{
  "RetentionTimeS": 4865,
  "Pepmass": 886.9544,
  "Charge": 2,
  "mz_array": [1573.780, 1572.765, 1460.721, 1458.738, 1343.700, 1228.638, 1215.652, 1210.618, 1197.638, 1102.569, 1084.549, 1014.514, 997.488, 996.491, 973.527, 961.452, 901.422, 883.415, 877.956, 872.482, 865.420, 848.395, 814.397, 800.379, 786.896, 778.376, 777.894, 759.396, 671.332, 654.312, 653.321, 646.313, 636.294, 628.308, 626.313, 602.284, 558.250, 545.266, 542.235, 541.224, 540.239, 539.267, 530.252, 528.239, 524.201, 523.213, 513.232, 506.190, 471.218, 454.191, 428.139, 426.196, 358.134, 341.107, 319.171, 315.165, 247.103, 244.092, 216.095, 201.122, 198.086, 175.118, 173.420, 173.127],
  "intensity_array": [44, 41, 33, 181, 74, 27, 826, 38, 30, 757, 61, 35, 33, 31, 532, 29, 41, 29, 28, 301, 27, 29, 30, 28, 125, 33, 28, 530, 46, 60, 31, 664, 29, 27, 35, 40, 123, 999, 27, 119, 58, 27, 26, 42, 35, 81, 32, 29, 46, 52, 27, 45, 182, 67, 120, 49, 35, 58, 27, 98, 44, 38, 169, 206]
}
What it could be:
- SLNN[+0.9840]QIETLLTPEGSR, 0.98
Chemical formula: C74H125N21O29; Backbone bonds with an ion: 12 of 15; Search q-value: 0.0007; Protein match: Collagen alpha-2(I) chain (COL1A2, P08123); Taxon: Homo sapiens; Observed mass: 1771.894 Da
Fragment matches: 173.127 (a2) | 175.118 (y1) | 201.122 (b2) | 216.095 (internal N[+0.9840]Q-28) | 244.092 (internal N[+0.9840]Q) | 315.165 (b3) | 319.171 (y3) | 358.134 (internal NN[+0.9840]Q) | 471.218 (internal LNN[+0.9840]Q) | 528.239 (y5-17) | 530.252 (a5) | 540.239 (b5-18) | 541.224 (b5-17) | 545.266 (y5) | 558.250 (b5) | 628.308 (y6-18) | 646.313 (y6) | 653.321 (b6-18) | 654.312 (b6-17) | 671.332 (b6) | 759.396 (y7) | 777.894 (y14-18(2+)) | 778.376 (y14-17(2+)) | 786.896 (y14(2+)) | 800.379 (b7) | 872.482 (y8) | 883.415 (b8-18) | 901.422 (b8) | 973.527 (y9) | 996.491 (b9-18) | 997.488 (b9-17) | 1014.514 (b9) | 1084.549 (y10-18) | 1102.569 (y10) | 1197.638 (y11-18) | 1210.618 (b11-18) | 1215.652 (y11) | 1228.638 (b11) | 1343.700 (y12) | 1458.738 (y13)

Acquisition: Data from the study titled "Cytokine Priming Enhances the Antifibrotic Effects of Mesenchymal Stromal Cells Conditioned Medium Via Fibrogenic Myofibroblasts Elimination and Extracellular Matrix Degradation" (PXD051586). Sample origin: Homo sapiens. The study tests whether conditioned medium from human adipose-derived mesenchymal stromal cells promotes fibrosis resolution in vitro, and whether cytokine priming of the cells enhances this effect. The secreted proteome of resting and cytokine-primed stromal cell conditioned medium from four donors was profiled by label-free LC-MS/MS. Sample conditions: strain: adipose-derived mesenchymal stromal cells; material: conditioned medium; treatment: none (resting); extract: proteins retained on 3 kDa filter. Peptides were produced with trypsin as the protease. Spectra were acquired on Orbitrap Fusion.